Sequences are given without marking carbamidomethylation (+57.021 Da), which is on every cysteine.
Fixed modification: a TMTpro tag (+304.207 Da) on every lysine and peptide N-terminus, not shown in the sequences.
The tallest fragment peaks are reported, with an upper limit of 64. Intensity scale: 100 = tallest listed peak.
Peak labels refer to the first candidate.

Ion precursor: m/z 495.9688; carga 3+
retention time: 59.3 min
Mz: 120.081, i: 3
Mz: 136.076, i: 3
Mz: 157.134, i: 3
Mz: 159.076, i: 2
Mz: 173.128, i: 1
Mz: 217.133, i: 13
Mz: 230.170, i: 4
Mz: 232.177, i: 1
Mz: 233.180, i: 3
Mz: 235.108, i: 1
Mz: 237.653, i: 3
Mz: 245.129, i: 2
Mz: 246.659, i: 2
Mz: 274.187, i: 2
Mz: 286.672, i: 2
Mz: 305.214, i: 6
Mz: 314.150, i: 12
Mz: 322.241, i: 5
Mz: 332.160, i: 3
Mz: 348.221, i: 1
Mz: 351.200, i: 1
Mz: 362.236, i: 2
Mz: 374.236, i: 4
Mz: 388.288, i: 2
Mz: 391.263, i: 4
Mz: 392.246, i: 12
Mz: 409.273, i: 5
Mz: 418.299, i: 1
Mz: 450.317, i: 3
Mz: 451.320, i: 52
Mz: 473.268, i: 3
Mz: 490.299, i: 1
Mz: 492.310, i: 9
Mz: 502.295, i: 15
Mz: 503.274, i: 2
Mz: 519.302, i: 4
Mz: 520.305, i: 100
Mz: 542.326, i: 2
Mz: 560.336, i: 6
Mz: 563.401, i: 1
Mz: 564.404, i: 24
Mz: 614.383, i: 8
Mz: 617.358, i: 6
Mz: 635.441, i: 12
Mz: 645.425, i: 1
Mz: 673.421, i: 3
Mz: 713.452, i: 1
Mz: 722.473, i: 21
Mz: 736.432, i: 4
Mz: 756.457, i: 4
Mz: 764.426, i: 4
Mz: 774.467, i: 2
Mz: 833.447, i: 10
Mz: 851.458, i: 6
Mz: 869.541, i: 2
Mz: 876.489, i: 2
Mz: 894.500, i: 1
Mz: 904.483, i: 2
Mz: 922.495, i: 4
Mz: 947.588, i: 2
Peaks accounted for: 120.08 imm F; 159.08 SA internal; 217.13 PF-CO internal; 235.11 FS internal; 245.13 PF internal; 305.21 whole tag; 314.15 PFS-H2O internal; 332.16 PFS internal; 392.25 b1; 451.32 y1; 492.31 a2; 502.30 b2-H2O; 503.27 b2-NH3; 520.31 b2; 564.40 y2; 617.36 b3; 635.44 y3; 722.47 y4; 736.43 a4; 764.43 b4; 833.45 b5-H2O; 851.46 b5; 869.54 y5; 894.50 a6; 904.48 b6-H2O; 922.50 b6
First choice: SQPFSALK
Confidence: 99%
Mods: only the fixed ones
Formula: C56[13C]14H114N12[15N]4O18
Error: -0.2 ppm
Matched intensity: 79%
Bond coverage: 7 of 7
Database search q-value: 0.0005
Protein: Carboxypeptidase M (Cpm, A6IGT0)
Taxon: Rattus norvegicus
Neutral mass: 1484.885 Da
Order not fixed by the main ion series: none
Another precursor seems to contribute: GPTLTVYK, 3+, precursor 496.31. Ions: 560.34 b3; 614.38 y2; 673.42 b4; 713.45 y3; 774.47 b5

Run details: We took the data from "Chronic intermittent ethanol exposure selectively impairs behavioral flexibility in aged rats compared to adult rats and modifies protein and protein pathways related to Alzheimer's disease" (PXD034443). Species of origin: Rattus norvegicus. Sample conditions: material: hippocampus; time: aged (70 weeks old at start); tmt mix: ethanol gavage and water gavage rats; fraction: 14. Proteolysis was carried out with trypsin. For these measurements the instrument was Q Exactive HF.